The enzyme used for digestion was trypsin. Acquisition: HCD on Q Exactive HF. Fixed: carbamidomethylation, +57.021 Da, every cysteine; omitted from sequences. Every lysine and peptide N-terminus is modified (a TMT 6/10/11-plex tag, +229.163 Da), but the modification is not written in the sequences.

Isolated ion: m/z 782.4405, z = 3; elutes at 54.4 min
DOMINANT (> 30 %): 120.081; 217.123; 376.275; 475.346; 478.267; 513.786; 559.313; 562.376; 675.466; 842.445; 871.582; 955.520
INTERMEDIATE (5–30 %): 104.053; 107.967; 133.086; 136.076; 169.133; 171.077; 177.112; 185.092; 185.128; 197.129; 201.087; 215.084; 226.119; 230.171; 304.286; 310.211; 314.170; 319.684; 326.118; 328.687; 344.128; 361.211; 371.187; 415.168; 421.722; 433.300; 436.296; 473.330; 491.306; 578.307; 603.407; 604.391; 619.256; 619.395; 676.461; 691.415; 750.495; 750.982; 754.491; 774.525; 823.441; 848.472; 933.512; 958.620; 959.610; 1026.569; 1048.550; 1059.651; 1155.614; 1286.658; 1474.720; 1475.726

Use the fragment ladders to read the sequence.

The precursor at m/z 782.4405, charge 3+, has a neutral mass of 2344.300 Da.

y ions in order from the C-terminus, measured from water plus a proton (19.018):
y1 376.275: +357.257 = K(+229.16)
y2 475.346: +99.071 = V
y3 562.376: +87.030 = S
y4 675.466: +113.090 = L/I
y5 774.525: +99.059 = V
y6 871.582: +97.057 = P
y7 958.620: +87.038 = S
y8 1059.651: +101.031 = T
Gap between the last y ion and the whole peptide (MH+): 1285.66 = a gap, left open

b ladder, starting at 1.007 for a proton, read from the N-terminus:
b1 361.211: +360.204 = M with the terminal +229.16
b3 559.313: +198.102 = possibly P + T
b5 842.445: +283.132 = possibly P + W
b6 955.520: +113.075 = L/I
b7 1026.569: +71.049 = A
b8 1155.614: +129.045 = E
b9 1286.658: +131.044 = M
b11 1474.720: +188.062 = possibly G + M, or S + T

So far the sequence reads M[198.102 Da][283.132 Da]LAEMTSPVLSVK, with masses in place of the unread parts. L is written for L/I.

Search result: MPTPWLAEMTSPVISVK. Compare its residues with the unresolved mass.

198.102: PT, 198.100 by calculation
283.132: PW, 283.132 by calculation
Peptide mass: 2344.294 Da (calculated).

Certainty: 0.99
Annotation:
m/z 104.05: imm(M)
m/z 169.13: internal PV-CO
m/z 185.09: internal SP
m/z 185.13: internal LA
m/z 197.13: internal PV
m/z 201.09: internal AE
m/z 230.17: intact tag
m/z 310.21: internal PVI
m/z 314.17: internal LAE
m/z 361.21: b1
m/z 376.28: y1
m/z 436.30: y6^2+
m/z 475.35: y2
m/z 559.31: b3
m/z 562.38: y3
m/z 675.47: y4
m/z 774.53: y5
m/z 842.45: b5
m/z 871.58: y6
m/z 955.52: b6
m/z 958.62: y7
m/z 1026.57: b7
m/z 1059.65: y8
m/z 1155.61: b8
m/z 1286.66: b9
m/z 1474.72: b11
m/z 1475.73: b11 13C